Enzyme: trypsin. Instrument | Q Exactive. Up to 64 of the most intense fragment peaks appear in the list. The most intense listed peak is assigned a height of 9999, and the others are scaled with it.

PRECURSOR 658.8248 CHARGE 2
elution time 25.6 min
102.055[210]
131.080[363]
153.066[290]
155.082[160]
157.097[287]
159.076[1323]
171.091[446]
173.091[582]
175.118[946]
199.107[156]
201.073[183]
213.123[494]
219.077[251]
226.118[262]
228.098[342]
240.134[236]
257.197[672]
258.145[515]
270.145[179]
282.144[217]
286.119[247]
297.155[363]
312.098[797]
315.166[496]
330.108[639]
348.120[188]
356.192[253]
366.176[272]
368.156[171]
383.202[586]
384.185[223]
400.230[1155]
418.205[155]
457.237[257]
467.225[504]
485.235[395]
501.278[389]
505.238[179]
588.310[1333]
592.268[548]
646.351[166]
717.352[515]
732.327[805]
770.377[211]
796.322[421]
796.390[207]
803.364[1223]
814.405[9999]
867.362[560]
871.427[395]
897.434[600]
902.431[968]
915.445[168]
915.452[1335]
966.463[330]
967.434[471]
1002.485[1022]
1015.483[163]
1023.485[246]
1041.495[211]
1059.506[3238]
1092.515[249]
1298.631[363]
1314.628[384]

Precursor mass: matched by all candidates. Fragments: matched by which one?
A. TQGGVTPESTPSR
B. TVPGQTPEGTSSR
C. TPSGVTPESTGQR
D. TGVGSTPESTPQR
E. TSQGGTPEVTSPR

Answer D: TGVGSTPESTPQR.

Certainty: 99%
Labelled peaks: 814.405 is y7+ | 1059.506 is y10+ | 915.452 is y8+ | 588.310 is y5+ | 159.076 is b2+ | 400.230 is y3+ | 1002.485 is y9+ | 175.118 is y1+ | 897.434 is y8-H2O+ | 383.202 is y3-NH3+ | 717.352 is y6+ | 258.145 is b3+ | 315.166 is b4+ | 485.235 is b6-H2O+ | 501.278 is y4+ | 131.080 is a2+ | 297.155 is b4-H2O+ | 157.097 is int(GV) | 226.118 is int(PQ) | 240.134 is b3-H2O+ | 384.185 is b5-H2O+ | 1041.495 is y10-H2O+ | 102.055 is imm. E | 796.390 is y7-H2O+ | 199.107 is int(TP)